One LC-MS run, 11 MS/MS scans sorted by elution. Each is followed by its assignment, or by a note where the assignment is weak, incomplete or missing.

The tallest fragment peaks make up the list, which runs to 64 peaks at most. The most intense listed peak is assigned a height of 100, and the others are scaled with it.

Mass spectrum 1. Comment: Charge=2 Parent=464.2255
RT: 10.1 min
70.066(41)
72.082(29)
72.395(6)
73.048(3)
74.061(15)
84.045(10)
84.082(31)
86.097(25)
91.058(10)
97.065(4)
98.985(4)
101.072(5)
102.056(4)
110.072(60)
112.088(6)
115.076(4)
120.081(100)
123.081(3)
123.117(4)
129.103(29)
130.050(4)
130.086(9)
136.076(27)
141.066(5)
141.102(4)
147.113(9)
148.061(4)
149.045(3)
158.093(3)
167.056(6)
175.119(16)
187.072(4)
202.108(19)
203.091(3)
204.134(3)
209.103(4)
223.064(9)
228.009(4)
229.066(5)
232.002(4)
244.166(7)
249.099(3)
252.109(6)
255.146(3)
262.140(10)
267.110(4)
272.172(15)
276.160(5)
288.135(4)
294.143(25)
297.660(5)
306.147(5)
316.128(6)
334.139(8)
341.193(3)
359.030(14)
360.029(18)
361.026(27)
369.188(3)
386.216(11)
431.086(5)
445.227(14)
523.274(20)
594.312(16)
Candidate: (fo)-GTFAHNPR (75%); else GT(fo)FAHNPR (5%); else something unlisted (20%)
These differ only in where the modification sits.
Ions assigned (first sequence): 175.119 y1; 272.172 y2; 386.216 y3; 523.274 y4; 262.140 y4++; 594.312 y5; 297.660 y5++; 187.072 b2; 334.139 b3; 158.093 y1-NH3; 255.146 y2-NH3; 369.188 y3-NH3; 316.128 b3-H2O; 306.147 a3; 209.103 int(AH); 252.109 int(HN); 70.066 imm(P); 74.061 imm(T); 110.072 imm(H); 112.088 imm(R-NH3); 120.081 imm(F)

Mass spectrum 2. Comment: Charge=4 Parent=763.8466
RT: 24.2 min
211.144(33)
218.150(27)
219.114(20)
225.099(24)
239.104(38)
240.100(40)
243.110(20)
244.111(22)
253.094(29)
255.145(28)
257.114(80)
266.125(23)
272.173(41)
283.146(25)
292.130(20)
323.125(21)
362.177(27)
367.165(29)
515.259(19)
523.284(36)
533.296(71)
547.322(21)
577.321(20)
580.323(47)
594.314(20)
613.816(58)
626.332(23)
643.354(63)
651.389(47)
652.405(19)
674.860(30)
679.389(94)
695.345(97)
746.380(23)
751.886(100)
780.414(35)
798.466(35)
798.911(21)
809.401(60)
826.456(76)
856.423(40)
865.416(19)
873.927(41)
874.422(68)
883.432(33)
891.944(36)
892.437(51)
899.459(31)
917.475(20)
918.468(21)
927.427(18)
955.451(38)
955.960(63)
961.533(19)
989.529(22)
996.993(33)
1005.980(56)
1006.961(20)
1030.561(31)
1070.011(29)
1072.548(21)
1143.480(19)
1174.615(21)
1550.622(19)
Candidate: (fo)-VEQNYDHQTYEDLYGNRGTFAHNPR (50%); else something unlisted (50%)
Ions assigned: 272.173 y2; 523.284 y4; 594.314 y5; 899.459 y8; 613.816 y11++; 695.345 y12++; 751.886 y13++; 809.401 y14++; 873.927 y15++; 955.451 y16++; 1005.980 y17++; 1070.011 y18++; 257.114 b2; 1143.480 b9; 1550.622 b12; 255.145 y2-NH3; 865.416 y15-NH3++; 239.104 b2-H2O; 367.165 b3-H2O; 874.422 y15++ iso1; 955.960 y16++ iso1

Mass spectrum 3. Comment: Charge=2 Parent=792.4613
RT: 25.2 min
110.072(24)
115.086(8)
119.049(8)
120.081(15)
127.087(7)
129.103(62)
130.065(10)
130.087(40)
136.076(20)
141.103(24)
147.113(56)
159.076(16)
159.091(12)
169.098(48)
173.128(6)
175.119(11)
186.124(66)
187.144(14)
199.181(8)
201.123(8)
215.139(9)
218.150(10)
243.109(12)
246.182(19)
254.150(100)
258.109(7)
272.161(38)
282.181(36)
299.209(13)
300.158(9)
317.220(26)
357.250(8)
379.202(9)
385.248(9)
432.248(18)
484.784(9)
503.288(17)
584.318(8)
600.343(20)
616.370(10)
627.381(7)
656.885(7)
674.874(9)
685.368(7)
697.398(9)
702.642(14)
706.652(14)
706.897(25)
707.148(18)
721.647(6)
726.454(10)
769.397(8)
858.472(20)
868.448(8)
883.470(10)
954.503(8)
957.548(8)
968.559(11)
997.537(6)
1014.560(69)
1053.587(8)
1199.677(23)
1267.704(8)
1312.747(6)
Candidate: ASILK(cam)GVNQLADAVK (90%)
PTMs: carbamidomethylation on K5
Error: +2.4 ppm
Cleavages seen: 12 of 14
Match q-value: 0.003
From protein: Chaperonin GroEL (groEL, A0A0K2G9S5)
Protein positions: 13-27
Order not shown by the fragments: A1-S2, N8-Q9
Ions assigned: 147.113 y1; 246.182 y2; 317.220 y3; 432.248 y4; 503.288 y5; 616.370 y6; 858.472 y8; 957.548 y9; 1014.560 y10; 1199.677 y11; 600.343 y11++; 656.885 y12++; 159.076 b2; 272.161 b3; 385.248 b4; 627.381 b6; 726.454 b7; 968.559 b9; 484.784 b9++; 1267.704 b12; 129.103 y1-H2O; 130.087 y1-NH3; 299.209 y3-H2O; 997.537 y10-NH3; 254.150 b3-H2O; 357.250 a4; 173.128 int(SI-CO); 201.123 int(SI); 243.109 int(NQ); 258.109 int(ADA); 300.158 int(LAD)

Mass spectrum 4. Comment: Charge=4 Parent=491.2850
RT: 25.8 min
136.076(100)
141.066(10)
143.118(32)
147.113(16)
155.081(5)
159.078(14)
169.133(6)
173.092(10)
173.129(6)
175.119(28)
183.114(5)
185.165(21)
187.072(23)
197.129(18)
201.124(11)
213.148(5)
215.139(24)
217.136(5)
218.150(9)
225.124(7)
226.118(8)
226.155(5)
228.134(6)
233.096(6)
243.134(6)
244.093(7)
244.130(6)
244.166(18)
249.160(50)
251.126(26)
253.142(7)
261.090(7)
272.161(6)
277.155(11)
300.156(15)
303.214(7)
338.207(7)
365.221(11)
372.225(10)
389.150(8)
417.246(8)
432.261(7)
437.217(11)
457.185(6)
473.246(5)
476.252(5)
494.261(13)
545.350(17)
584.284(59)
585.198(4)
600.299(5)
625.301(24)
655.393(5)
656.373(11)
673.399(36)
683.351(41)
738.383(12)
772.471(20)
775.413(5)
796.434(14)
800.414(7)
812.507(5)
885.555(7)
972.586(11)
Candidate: LYLDKDQISLVQLERK with an M+1 precursor (99%)
PTMs: none
Cleavages seen: 9 of 15
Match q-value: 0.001
From protein: Biopolymer transport protein ExbD (exbD, A0A0K2GGM3)
Protein positions: 69-84
Order not shown by the fragments: L1-Y2, L3-I8
Ions assigned: 147.113 y1; 303.214 y2; 432.261 y3; 545.350 y4; 673.399 y5; 772.471 y6; 885.555 y7; 972.586 y8; 277.155 b2; 655.393 y5-H2O; 656.373 y5-NH3; 372.225 b3-H2O; 249.160 a2; 136.076 imm(Y)

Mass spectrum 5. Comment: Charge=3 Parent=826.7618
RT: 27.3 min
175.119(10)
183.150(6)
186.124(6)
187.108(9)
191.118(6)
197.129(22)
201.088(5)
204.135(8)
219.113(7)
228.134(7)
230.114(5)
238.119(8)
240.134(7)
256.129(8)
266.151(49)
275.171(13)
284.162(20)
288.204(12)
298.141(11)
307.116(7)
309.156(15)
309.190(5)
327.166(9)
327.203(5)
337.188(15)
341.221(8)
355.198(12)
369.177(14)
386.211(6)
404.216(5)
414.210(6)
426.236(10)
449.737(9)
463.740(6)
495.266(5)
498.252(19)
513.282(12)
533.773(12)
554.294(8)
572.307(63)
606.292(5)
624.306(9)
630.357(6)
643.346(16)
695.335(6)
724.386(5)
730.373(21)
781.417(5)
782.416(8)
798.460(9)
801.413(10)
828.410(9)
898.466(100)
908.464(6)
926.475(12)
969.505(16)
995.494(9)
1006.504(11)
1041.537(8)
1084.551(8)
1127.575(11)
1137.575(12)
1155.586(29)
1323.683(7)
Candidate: (fo)-KAWVDAGAVSAAPVSAAPASAPAEAGK (80%); else something unlisted (20%)
Ions assigned: 204.135 y2; 275.171 y3; 404.216 y4; 572.307 y6; 643.346 y7; 730.373 y8; 801.413 y9; 898.466 y10; 449.737 y10++; 969.505 y11; 1127.575 y13; 1323.683 y15; 228.134 b2; 414.210 b3; 513.282 b4; 926.475 b9; 463.740 b9++; 1084.551 b11; 1155.586 b12; 186.124 y2-H2O; 187.108 y2-NH3; 554.294 y6-H2O; 724.386 y17-H2O++; 495.266 b4-H2O; 908.464 b9-H2O; 995.494 b10-H2O; 498.252 b10-H2O++; 533.773 b11-H2O++; 1137.575 b12-H2O; 197.129 int(PV); 201.088 int(AE); 230.114 int(SAA); 238.119 int(PAS-H2O); 240.134 int(AAP); 256.129 int(PAS); 266.151 int(PVS-H2O); 284.162 int(PVS); 298.141 int(PAE); 327.166 int(SAAP); 355.198 int(APVS); 369.177 int(APAE); 426.236 int(PVSAA)

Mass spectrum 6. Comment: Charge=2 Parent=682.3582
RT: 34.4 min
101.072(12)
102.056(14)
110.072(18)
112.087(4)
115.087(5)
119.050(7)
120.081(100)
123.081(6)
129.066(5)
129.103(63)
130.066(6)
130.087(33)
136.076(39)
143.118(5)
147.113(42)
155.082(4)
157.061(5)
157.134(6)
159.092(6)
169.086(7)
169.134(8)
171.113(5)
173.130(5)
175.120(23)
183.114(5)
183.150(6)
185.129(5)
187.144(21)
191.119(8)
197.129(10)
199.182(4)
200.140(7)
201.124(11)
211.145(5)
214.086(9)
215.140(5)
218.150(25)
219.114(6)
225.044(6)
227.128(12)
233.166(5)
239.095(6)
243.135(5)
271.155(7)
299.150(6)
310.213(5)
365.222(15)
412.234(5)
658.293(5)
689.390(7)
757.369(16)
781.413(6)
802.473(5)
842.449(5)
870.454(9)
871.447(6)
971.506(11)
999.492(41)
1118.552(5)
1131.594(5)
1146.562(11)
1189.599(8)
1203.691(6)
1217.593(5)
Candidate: (fo)-MNVREVLEFAK (80%); else something unlisted (20%)
Ions assigned: 147.113 y1; 218.150 y2; 365.222 y3; 658.293 b5; 757.369 b6; 870.454 b7; 999.492 b8; 1146.562 b9; 1217.593 b10; 129.103 y1-H2O; 130.087 y1-NH3; 200.140 y2-H2O; 201.124 y2-NH3; 689.390 y6-NH3; 971.506 a8; 1189.599 a10; 191.119 int(FA-CO); 215.140 int(LE-CO); 219.114 int(FA); 243.135 int(LE); 102.056 imm(E); 112.087 imm(R-NH3); 120.081 imm(F)

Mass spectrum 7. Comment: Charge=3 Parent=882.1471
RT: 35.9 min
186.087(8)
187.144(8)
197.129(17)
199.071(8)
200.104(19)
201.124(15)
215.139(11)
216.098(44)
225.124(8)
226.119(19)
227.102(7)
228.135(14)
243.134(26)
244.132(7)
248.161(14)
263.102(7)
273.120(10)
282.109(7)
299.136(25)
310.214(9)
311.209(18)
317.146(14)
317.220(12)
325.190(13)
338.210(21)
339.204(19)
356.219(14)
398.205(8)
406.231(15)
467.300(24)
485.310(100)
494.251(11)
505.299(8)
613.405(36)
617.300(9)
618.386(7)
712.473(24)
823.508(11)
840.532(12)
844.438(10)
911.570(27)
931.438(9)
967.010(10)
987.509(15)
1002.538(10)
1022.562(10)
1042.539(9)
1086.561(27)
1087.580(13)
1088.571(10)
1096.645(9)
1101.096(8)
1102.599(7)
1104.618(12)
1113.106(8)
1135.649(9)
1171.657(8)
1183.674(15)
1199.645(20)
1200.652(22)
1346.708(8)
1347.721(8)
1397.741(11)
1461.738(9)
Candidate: (fo)-LTINM(ox)VDRVLFDSGQAQVKPAGLK (85%); else something unlisted (15%)
PTMs: formylation on the N-terminus and oxidation on M5
Error: +5.3 ppm
Cleavages seen: 15 of 23
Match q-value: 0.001
From protein: OmpA-like domain-containing protein (NITMOv2_2507, A0A0K2GD97)
Protein positions: 382-405
Order not shown by the fragments: L1-T2, N4-M5, V6-R8, G14-Q15, P20-A21, G22-K24
Ions assigned: 317.220 y3; 485.310 y5; 613.405 y6; 712.473 y7; 840.532 y8; 911.570 y9; 1096.645 y11; 1183.674 y12; 243.134 b2; 356.219 b3; 617.300 b5; 494.251 b8++; 1086.561 b9; 1199.645 b10; 1346.708 b11; 1461.738 b12; 823.508 y8-NH3; 225.124 b2-H2O; 338.210 b3-H2O; 1022.562 b9-CH4SO; 1135.649 b10-CH4SO; 1397.741 b12-CH4SO; 215.139 a2; 1171.657 a10; 186.087 int(GQ); 200.104 int(QA); 226.119 int(PAG); 228.135 int(IN); 263.102 int(FD); 273.120 int(SGQ); 339.204 int(PAGL); 1200.652 b10 iso1; 1347.721 b11 iso1

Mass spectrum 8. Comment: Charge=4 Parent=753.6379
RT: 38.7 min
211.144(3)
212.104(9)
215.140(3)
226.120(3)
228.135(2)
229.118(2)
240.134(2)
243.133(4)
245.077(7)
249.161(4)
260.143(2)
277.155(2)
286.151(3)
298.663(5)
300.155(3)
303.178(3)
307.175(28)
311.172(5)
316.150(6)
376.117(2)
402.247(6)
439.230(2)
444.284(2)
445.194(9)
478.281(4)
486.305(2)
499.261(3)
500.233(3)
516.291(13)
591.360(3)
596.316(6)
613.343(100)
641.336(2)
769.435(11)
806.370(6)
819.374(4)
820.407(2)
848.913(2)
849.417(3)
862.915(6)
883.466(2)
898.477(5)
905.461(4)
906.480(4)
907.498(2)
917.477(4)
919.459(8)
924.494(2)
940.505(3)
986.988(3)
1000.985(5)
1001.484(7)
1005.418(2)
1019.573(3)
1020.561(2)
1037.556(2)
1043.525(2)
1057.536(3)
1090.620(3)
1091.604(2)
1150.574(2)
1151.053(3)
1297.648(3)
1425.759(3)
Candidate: SIDEMKDADELIGH(cam)ILYLEGVPNVQR (45%); else SIDEMKDADE(cam)LIGHILYLEGVPNVQR (15%); else SIDEMK(cam)DADELIGHILYLEGVPNVQR (5%); else something unlisted (35%)
These differ only in where the modification sits.
Ions assigned (first sequence): 303.178 y2; 402.247 y3; 516.291 y4; 613.343 y5; 307.175 y5++; 769.435 y7; 898.477 y8; 316.150 b3; 445.194 b4; 1005.418 b9; 806.370 b14++; 862.915 b15++; 919.459 b16++; 1000.985 b17++; 1057.536 b18++; 1150.574 b20++; 286.151 y2-NH3; 499.261 y4-NH3; 596.316 y5-NH3; 298.663 y5-NH3++; 212.104 int(PN); 215.140 int(EL-CO); 228.135 int(VQ); 229.118 int(ID); 243.133 int(EL); 245.077 int(DE); 249.161 int(LY-CO); 260.143 int(MK); 277.155 int(LY); 300.155 int(LEG); 311.172 int(VPN); 376.117 int(DEM); 439.230 int(PNVQ); 478.281 int(LIGH(cam)); 1001.484 b17++ iso1

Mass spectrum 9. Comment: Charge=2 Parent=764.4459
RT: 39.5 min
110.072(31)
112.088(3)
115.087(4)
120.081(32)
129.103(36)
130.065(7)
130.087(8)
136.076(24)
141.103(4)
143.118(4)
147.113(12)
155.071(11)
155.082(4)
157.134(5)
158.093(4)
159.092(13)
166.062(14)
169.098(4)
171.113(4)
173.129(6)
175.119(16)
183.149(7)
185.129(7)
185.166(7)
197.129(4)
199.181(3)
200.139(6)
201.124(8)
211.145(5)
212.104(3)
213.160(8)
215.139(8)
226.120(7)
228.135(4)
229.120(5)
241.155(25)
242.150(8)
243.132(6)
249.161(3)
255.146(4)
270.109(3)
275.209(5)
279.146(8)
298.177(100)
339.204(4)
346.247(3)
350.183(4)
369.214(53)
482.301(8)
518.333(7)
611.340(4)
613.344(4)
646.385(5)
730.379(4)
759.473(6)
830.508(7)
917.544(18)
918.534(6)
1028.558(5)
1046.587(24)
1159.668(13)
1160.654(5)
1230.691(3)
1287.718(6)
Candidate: (fo)-VIGAIESALQTAAKK (90%)
PTMs: formylation on the N-terminus
Error: +6.8 ppm
Cleavages seen: 12 of 14
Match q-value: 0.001
From protein: Transcription termination/antitermination protein NusA (nusA, A0A0K2GIS2)
Protein positions: 23-37
Order not shown by the fragments: V1-I2, T11-A12
Ions assigned: 147.113 y1; 275.209 y2; 346.247 y3; 518.333 y5; 646.385 y6; 759.473 y7; 830.508 y8; 917.544 y9; 1046.587 y10; 1159.668 y11; 1287.718 y13; 241.155 b2; 298.177 b3; 369.214 b4; 482.301 b5; 611.340 b6; 129.103 y1-H2O; 130.087 y1-NH3; 213.160 a2; 143.118 int(IG-CO); 157.134 int(AI-CO); 171.113 int(IG); 185.129 int(AI); 200.139 int(AK); 215.139 int(IE-CO); 242.150 int(LQ); 243.132 int(IE)

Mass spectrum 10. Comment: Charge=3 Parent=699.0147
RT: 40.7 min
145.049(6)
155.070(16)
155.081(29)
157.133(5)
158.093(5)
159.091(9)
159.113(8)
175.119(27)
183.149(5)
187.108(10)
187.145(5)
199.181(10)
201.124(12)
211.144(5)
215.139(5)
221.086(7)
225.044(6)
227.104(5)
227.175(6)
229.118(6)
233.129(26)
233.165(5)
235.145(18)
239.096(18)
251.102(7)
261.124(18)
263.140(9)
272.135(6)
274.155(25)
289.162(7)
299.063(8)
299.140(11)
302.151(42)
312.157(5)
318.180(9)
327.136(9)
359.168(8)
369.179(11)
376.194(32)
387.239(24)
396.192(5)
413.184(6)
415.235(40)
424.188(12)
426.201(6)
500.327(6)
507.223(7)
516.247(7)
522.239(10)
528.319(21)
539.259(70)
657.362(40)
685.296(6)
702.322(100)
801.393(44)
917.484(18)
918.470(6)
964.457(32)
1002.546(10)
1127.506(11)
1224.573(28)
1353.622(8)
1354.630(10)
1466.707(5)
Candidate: (fo)-SVPGFLIEPYYVYYSNR (80%); else something unlisted (20%)
Ions assigned: 175.119 y1; 289.162 y2; 376.194 y3; 539.259 y4; 702.322 y5; 801.393 y6; 964.457 y7; 1224.573 y9; 1353.622 y10; 1466.707 y11; 312.157 b3; 369.179 b4; 516.247 b5; 158.093 y1-NH3; 272.135 y2-NH3; 359.168 y3-NH3; 261.124 y4-H2O++; 685.296 y5-NH3; 187.108 a2; 155.081 int(PG); 199.181 int(LI-CO); 227.104 int(EP); 227.175 int(LI); 235.145 int(YV-CO); 251.102 int(YS); 263.140 int(YV); 299.140 int(YY-CO); 302.151 int(PGF); 318.180 int(GFL); 327.136 int(YY); 415.235 int(PGFL); 424.188 int(PYY); 426.201 int(YYV); 528.319 int(PGFLI); 657.362 int(PGFLIE); 1354.630 y10 iso1

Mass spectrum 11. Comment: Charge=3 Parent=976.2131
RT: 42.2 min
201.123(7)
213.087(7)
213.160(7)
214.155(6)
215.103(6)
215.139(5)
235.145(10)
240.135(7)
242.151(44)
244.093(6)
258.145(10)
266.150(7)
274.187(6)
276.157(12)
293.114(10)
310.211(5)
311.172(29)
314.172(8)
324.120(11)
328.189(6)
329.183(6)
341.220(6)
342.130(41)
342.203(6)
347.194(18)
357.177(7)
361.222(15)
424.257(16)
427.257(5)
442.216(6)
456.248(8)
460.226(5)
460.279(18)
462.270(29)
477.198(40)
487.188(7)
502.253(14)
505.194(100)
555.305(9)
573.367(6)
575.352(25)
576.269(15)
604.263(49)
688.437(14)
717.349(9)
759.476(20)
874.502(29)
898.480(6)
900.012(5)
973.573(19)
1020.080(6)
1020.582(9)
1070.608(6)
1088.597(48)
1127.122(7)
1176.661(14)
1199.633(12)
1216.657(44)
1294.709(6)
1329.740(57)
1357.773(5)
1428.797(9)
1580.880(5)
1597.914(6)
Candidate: AGIMSIVDVLQAEAAVASRVEQILLAEK with an M+2 precursor (90%)
PTMs: none
Cleavages seen: 10 of 27
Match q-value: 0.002
From protein: Putative Outer membrane efflux protein (NITMOv2_3577, A0A0K2GGL0)
Protein positions: 250-277
Order not shown by the fragments: A1-I3, M4-S5, D8-V9, L10-E13, A14-I23, E27-K28
Ions assigned: 276.157 y2; 347.194 y3; 460.279 y4; 573.367 y5; 1597.914 y15; 1020.080 y19++; 1127.122 y21++; 1176.661 y22++; 242.151 b3; 460.226 b5; 258.145 y2-H2O; 329.183 y3-H2O; 1580.880 y15-NH3; 442.216 b5-H2O; 555.305 b6-H2O; 214.155 a3; 1020.582 y19++ iso1

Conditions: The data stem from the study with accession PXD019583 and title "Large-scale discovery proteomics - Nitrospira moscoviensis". This one is from Nitrospira moscoviensis. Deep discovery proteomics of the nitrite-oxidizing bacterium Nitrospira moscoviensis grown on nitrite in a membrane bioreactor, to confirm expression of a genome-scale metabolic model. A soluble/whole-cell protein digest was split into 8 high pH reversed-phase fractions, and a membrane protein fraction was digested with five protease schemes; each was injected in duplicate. Soluble proteins: bead/sonication lysis, TCA precipitation, urea, DTT/IAM, trypsin, high pH RP fractionation (8 fractions). Membranes: French press, ultracentrifugation, DDM solubilisation, LysC/trypsin/chymotrypsin digests, Oasis HLB. Nano-LC DDA on Q Exactive Plus, duplicate injections. Sample conditions: strain: M-1; genome: NZ_CP011801.1; material: cells; medium: NOB mineral salts medium with nitrite; setting: membrane bioreactor, steady state; extract: membrane protein fraction (DDM solubilised). The sample was digested using trypsin.